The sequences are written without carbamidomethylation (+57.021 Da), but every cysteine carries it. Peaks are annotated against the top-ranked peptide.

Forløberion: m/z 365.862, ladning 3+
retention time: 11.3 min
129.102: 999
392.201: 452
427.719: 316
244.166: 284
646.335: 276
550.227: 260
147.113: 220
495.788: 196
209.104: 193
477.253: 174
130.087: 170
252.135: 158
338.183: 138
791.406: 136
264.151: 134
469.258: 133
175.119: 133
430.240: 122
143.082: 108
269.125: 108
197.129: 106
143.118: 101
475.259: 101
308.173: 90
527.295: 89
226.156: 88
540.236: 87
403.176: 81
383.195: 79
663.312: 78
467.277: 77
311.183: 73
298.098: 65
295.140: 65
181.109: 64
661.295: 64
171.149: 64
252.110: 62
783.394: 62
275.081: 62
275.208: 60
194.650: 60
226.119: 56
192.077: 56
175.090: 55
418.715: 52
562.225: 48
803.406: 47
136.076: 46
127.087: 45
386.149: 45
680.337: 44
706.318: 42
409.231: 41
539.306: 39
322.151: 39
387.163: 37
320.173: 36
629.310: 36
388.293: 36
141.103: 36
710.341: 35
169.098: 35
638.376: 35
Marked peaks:
129.102 → y1-18
130.087 → y1-17
143.082 → b1
147.113 → y1
226.156 → y2-18
244.166 → y2
308.173 → int. VAH
392.201 → y6(2+)
403.176 → int. CNK
427.719 → y7(2+)
477.253 → y8(2+)
540.236 → int. HCNK
629.310 → y5-17
646.335 → y5
783.394 → y6
Peptide: [Carbamyl]-VVAHCNKPK, 99%
PTMs: carbamylation on the N-terminus
Chemical formula: C46H78N16O13S
Backbone bonds with an ion: 6 of 8
Protein: Diacylglycerol lipase-beta (DAGLB, Q8NCG7)
Organism: Homo sapiens
Order not fixed by the main ion series: C5-K7

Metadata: Source species: Homo sapiens. Sample details: clinical group: histologically normal; time: adult; material: monocytes; extract: basic reversed-phase peptide fractionation; method: basic reversed-phase fractionation, LTQ Orbitrap Elite; fraction: 15. The peptides come from proteins digested with trypsin. Ions fragmented via HCD.